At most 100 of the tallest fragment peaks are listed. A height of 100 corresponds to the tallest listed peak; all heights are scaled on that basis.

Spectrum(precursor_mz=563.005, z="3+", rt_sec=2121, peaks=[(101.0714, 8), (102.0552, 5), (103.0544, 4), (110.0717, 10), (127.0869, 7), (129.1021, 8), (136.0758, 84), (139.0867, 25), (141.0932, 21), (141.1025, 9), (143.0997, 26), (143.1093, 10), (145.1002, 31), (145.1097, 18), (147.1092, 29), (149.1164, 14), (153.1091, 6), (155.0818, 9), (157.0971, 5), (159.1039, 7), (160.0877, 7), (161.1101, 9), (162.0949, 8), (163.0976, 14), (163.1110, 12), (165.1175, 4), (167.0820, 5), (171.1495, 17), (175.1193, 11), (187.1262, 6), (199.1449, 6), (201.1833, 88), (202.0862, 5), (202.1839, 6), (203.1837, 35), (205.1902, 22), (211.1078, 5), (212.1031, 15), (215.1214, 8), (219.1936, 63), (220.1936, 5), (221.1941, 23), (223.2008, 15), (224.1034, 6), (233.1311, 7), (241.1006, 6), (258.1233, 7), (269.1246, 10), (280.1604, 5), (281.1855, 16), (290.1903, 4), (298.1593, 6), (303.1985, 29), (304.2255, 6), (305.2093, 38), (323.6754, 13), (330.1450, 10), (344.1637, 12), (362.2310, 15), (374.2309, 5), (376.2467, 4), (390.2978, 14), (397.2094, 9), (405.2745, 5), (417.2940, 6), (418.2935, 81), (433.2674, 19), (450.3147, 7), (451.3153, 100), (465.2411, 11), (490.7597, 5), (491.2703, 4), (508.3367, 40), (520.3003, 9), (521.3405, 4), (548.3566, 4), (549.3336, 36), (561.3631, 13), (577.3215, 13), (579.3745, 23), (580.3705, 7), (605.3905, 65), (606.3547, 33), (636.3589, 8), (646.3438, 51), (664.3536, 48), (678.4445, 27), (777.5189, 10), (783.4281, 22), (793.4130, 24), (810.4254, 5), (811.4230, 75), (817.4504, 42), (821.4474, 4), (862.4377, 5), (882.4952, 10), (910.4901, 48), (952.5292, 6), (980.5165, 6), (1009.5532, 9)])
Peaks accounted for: y1 +K(itraq8) 451.3153 | y2 +Q 579.3745 | y2^2 290.1903 | y3 +V 678.4445 | y4 +V 777.5189 | b1 +(itraq8)-G 362.2310 | b2 +A 433.2674 | b3 +S 520.3003 | b4 +G 577.3215 | b5 +S 664.3536 | b6 +F 811.4230 | b7 +V 910.4901 | b8 +V 1009.5532 | y2-H2O 561.3631 | b5-H2O 646.3438 | b6-H2O 793.4130 | a2 405.2745 | a5 636.3589 | a6 783.4281 | a7 882.4952 | Imm-Q 101.0714 | cleaved tag 305.2093
Peptide call: (itraq8)-GASGSFVVVQK(itraq8) - confident
Modified residues: an iTRAQ 8-plex tag on the N-terminus and an iTRAQ 8-plex tag on K11; Cleavages seen: 10 of 10; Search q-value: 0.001; Source protein: Heterochromatin protein 1-binding protein 3 (HP1BP3, Q5SSJ5); Protein positions: 223-233; Taxon: Homo sapiens; Observed mass: 1685.993 Da

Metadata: The sample was taken from Homo sapiens. The sample: material: uterosacral ligament connective tissue. Proteins were subjected to digestion with trypsin. The instrument was Q Exactive.